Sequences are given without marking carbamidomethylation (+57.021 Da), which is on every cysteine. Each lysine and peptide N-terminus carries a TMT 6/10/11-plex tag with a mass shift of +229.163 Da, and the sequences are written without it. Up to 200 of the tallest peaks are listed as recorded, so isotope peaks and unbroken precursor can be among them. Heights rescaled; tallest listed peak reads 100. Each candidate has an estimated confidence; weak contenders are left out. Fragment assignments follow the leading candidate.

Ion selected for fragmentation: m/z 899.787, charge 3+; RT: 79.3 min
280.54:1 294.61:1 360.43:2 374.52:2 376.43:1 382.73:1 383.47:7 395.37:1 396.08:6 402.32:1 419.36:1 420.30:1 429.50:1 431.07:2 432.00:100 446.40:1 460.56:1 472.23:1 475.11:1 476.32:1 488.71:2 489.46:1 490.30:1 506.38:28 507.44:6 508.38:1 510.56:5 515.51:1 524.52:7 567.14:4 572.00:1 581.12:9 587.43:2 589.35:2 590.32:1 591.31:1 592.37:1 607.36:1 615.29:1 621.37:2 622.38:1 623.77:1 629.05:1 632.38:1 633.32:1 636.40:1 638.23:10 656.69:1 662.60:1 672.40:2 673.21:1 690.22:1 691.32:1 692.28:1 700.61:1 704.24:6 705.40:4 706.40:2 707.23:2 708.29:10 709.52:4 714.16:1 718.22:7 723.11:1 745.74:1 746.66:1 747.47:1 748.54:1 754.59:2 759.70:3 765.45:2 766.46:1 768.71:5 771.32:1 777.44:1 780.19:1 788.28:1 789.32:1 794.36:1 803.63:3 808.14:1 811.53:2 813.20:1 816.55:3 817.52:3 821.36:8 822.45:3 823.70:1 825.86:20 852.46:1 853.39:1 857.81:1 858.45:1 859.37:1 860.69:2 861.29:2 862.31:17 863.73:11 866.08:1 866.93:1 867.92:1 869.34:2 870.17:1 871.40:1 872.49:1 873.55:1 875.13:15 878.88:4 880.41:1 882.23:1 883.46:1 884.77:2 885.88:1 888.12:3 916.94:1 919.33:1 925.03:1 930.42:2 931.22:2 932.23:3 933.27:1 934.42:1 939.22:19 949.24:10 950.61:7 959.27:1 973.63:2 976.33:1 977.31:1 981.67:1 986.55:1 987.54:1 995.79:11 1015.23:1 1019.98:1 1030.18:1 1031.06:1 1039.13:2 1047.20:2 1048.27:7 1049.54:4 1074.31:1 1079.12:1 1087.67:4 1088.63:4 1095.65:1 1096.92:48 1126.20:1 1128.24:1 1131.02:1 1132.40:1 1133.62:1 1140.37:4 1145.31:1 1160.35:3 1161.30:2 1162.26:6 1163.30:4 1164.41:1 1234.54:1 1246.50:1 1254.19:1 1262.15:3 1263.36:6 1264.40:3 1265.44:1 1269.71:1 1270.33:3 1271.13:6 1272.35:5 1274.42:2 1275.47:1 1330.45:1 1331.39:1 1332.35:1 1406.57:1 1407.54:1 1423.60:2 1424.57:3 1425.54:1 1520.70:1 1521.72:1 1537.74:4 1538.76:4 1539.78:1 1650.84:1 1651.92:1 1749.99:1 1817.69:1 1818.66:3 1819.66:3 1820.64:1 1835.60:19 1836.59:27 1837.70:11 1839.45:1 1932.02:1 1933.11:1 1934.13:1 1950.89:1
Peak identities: [(432.00, "b3^2+"), (1096.92, "b16^2+"), (825.86, "y14^2+"), (939.22, "b13^2+"), (1835.60, "y17"), (862.31, "b3"), (875.13, "b12^2+"), (995.79, "b14^2+"), (708.29, "y6"), (949.24, "y8"), (638.23, "b8^2+"), (581.12, "b7^2+"), (821.36, "y7"), (1048.27, "y9"), (1162.26, "y10"), (1263.36, "y11"), (1163.30, "y10 isotope"), (1160.35, "b7"), (1262.15, "b19^2+"), (822.45, "y7 isotope"), (1264.40, "y11 isotope"), (932.23, "y8-NH3"), (1818.66, "y17-NH3"), (1819.66, "y17-NH3 isotope"), (1161.30, "b7 isotope"), (931.22, "y8-H2O"), (488.71, "b5^2+"), (1423.60, "y12"), (861.29, "y15^2+"), (933.27, "y8-NH3 isotope")]
Candidates:
* KCN(+0.98)GGAINCTNVQISDSPFR, firm
Monoisotopic mass: 2696.3416 Da; Bond coverage: 13 of 19; Order not fixed by the main ion series: K1-N3, S15-D16, S17-F19

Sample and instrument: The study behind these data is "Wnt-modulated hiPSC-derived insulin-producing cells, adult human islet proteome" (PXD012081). Source species: Homo sapiens. Conditions of this sample: run type: fraction series; material: hiPSC-derived pancreatic endocrine cells and adult pancreatic islets (mixed in TMT pool); extract: basic pH reversed-phase peptide fraction. Proteins were cut into peptides with trypsin. Spectra from Orbitrap Fusion, fragmentation method CID. MS2 resolution: low (0.5 m/z tolerance).